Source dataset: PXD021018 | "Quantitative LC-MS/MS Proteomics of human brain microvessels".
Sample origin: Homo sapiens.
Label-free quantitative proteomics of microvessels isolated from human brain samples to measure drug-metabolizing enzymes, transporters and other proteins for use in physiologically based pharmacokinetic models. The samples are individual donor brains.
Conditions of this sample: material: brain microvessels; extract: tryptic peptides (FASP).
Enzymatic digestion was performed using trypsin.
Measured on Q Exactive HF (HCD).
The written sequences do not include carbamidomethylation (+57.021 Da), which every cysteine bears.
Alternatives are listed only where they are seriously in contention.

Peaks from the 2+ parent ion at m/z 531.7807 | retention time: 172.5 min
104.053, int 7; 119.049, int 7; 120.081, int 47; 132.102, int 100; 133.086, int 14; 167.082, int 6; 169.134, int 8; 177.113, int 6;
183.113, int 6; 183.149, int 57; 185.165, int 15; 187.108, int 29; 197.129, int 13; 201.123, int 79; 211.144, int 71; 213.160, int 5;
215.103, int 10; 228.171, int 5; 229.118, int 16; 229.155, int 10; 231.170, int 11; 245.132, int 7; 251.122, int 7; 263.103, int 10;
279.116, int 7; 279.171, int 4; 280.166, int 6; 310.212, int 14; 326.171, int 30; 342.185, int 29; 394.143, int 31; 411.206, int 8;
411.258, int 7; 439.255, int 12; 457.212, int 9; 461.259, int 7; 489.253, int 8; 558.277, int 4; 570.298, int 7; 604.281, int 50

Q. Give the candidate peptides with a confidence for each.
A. DLPIMFDVL (confident, 99%)

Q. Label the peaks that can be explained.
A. 104.053 Imm-M; 120.081 Imm-F; 132.102 y1; 201.123 a2; 213.160 y2-H2O; 229.118 b2; 231.170 y2; 326.171 b3; 342.185 int PIM; 394.143 int MFD; 411.258 a4; 439.255 b4; 489.253 int PIMF; 570.298 b5; 604.281 int PIMFD

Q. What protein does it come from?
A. Transmembrane glycoprotein NMB (GPNMB, Q14956), residues 258 to 266.

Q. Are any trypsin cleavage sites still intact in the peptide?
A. It has none.

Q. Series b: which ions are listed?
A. b2, b3, b4 and b5.

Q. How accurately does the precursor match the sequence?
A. Expected m/z 531.7806; deviation +0.1 ppm.